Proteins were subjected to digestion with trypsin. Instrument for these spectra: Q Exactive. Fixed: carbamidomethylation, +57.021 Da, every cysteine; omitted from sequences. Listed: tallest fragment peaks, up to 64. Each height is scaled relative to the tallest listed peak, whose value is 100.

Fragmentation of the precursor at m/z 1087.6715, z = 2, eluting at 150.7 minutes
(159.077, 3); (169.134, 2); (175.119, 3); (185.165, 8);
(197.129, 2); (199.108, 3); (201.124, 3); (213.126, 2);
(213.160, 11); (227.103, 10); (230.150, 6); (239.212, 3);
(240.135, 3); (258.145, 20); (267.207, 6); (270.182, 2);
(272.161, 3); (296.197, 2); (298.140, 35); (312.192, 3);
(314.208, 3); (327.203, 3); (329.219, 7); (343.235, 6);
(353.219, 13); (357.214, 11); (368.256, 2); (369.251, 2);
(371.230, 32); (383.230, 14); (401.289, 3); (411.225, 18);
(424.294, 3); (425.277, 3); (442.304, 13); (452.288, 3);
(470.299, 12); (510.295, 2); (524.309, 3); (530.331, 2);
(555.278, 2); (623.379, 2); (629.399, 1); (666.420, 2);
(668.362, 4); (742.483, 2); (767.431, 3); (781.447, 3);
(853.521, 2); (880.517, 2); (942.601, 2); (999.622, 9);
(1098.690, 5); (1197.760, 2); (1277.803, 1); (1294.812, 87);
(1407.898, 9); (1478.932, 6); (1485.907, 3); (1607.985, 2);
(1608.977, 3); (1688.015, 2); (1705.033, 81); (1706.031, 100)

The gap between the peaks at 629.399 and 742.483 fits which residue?
The residue matching the gap of 113.084 is leucine or isoleucine (L/I), residue mass 113.084.

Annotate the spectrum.
1706.031 = y_16 isotope | 1294.812 = y_12 | 1705.033 = y_16 | 298.140 = int(PEA) | 371.230 = b_4 | 258.145 = int(VTG) | 411.225 = int(PEAI) | 353.219 = b_4-H2O | 442.304 = a_5 | 470.299 = b_5 | 357.214 = int(VTGV) | 213.160 = b_2 | 227.103 = int(PE) | 1407.898 = y_13 | 999.622 = y_9 | 185.165 = a_2 | 1478.932 = y_14 | 343.235 = a_4 | 1098.690 = y_10 | 452.288 = b_5-H2O | 314.208 = b_3 | 401.289 = y_3 | 767.431 = b_8 | 240.135 = int(VTG-H2O) | 175.119 = y_1 | 159.077 = int(TG) | 199.108 = int(PE-CO) | 1608.977 = y_15 isotope | 201.124 = int(VT) | 1607.985 = y_15 | 880.517 = b_9 | 530.331 = y_4 | 296.197 = b_3-H2O | 1688.015 = y_16-NH3 | 1197.760 = y_11 | 197.129 = int(VP) | 169.134 = int(VP-CO) | 742.483 = y_6 | 942.601 = y_8 | 629.399 = y_5

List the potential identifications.
IVTGVPEAIPVVGSLLVELLR
Estimated probability: 99%

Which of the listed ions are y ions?
y1, y3, y4, y5, y6, y8, y9, y10, y11, y12, y13, y14, y15 and y16.

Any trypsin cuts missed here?
No missed sites.